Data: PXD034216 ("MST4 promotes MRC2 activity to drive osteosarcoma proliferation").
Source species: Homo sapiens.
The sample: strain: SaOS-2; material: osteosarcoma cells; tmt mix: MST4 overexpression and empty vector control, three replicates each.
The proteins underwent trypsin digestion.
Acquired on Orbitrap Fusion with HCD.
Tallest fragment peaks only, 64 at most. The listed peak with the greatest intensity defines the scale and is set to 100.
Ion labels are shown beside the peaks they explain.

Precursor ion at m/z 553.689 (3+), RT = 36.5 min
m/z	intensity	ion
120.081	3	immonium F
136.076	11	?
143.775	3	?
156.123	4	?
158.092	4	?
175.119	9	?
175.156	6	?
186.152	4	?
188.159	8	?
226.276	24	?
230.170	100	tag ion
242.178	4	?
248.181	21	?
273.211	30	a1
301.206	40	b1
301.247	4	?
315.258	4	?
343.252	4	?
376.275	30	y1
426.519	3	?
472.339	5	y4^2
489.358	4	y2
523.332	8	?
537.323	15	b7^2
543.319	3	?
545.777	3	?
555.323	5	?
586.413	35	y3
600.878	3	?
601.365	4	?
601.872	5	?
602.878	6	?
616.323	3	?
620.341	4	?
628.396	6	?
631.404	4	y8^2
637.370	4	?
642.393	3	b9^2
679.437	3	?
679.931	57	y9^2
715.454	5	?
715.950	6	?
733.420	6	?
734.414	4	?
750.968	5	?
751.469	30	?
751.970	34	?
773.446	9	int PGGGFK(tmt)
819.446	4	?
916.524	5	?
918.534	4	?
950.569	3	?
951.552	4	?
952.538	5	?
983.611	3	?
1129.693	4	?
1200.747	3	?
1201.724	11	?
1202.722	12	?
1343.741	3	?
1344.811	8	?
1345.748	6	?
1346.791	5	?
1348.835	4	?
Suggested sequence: (tmt)-APGGGFK(tmt)PIK(tmt)
Confidence in the match: high
Molecular formula: C70[13C]12H134N15[15N]3O17 | Theoretical neutral mass: 1658.0488 Da | Share of listed intensity explained: 49% | Bonds covered: 6 of 9 | Protein: SH2 domain-containing adapter protein B (SHB, Q15464) | Protein positions: 376-385 | Protein's organism: Homo sapiens | Measured neutral mass: 1658.045 Da